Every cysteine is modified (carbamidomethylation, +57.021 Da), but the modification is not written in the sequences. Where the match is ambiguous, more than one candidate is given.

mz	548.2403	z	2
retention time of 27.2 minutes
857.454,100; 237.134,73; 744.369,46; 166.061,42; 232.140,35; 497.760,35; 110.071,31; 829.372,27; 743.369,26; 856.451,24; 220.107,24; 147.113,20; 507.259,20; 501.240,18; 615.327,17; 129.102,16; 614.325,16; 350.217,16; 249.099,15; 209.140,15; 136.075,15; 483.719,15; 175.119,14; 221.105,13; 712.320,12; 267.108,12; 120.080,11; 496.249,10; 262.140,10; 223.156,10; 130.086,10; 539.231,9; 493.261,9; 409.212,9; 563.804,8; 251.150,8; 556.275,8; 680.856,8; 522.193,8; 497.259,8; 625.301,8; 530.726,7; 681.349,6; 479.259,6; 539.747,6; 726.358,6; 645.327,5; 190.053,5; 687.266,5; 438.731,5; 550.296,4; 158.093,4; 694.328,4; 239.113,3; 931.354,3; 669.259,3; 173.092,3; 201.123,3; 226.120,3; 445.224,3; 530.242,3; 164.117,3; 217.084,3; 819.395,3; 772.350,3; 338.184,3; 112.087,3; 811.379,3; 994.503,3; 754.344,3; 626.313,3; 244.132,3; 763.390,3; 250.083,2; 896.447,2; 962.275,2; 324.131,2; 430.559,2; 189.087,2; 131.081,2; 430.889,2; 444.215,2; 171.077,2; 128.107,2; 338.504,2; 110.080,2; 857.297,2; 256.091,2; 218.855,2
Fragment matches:
147.113  y1 +K
262.140  y2 +D
556.275  y4 +FF
772.350  y6 +TD
829.372  y7 +G
483.719  y8^2+ +H
267.108  b2 +EH
324.131  b3 +G
687.266  b6 +TDF
129.102  y1-18
130.086  y1-17
244.132  y2-18
754.344  y6-18
249.099  b2-18
522.193  b5-18
669.259  b6-18
931.354  b8-18
239.113  a2
539.231  prec-18^2+
110.071  imm. H
120.080  imm. F
Call: EHGTDFFDK - 99%
Mods: none | Molecular formula: C49H66N12O17 | Calculated mass: 1094.4669 Da | Precursor mass error: -0.8 ppm | Explained intensity: 22% | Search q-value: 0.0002
Likely also present: VHIEIGPDGR/2 at m/z 546.79, with y1 175.119, y2 232.140, b2 237.134, b3 350.217, b4 479.259, y5 501.240, y6 614.325, y7 743.369, y8 856.451

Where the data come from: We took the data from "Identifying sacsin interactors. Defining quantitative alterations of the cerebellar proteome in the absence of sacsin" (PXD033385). The study's record names Homo sapiens and Mus musculus. Sample details: strain: C57BL/6; material: cerebellum; genotype: wild type; extract: whole tissue lysate (8 M urea); method: Orbitrap Exploris 480. The digestion used trypsin. The method of fragmentation was HCD.